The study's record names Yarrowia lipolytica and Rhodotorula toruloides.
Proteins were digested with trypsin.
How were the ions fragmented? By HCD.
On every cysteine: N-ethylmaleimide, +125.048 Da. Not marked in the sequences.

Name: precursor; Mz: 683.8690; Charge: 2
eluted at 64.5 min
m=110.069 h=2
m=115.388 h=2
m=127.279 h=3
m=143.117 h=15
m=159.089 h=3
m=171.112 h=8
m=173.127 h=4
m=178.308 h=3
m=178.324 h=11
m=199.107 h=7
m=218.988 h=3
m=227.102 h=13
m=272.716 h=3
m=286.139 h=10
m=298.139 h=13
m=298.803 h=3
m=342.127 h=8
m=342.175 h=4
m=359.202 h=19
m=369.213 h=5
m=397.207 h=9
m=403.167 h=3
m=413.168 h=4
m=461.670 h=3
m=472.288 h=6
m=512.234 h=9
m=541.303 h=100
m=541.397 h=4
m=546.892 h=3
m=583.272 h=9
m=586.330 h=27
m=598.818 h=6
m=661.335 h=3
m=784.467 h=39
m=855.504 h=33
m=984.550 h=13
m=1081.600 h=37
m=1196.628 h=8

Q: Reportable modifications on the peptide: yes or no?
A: The answer is no.

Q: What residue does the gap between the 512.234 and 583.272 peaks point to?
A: The residue matching the gap of 71.038 is alanine (A), residue mass 71.037.

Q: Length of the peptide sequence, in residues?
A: 13 residues long.

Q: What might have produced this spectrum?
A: GLDPEAVVNLPSR (prob. 99%)

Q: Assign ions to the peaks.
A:
mz,ion
143.117,a2
171.112,b2
199.107,internal PE-28
227.102,internal PE
286.139,b3
298.139,internal PEA
342.127,internal DPE
342.175,y3-17
359.202,y3
397.207,internal PEAV
413.168,internal DPEA
472.288,y4
512.234,b5
541.303,y10^2
583.272,b6
586.330,y5
598.818,y11^2
784.467,y7
855.504,y8
984.550,y9
1081.600,y10
1196.628,y11

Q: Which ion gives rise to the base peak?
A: m/z 541.303: y10^2, the last 10 residues (PEAVVNLPSR), charge 2+.

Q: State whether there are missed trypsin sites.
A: Missed sites: 0.

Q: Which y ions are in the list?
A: y3, y4, y5, y7, y8, y9, y10 and y11.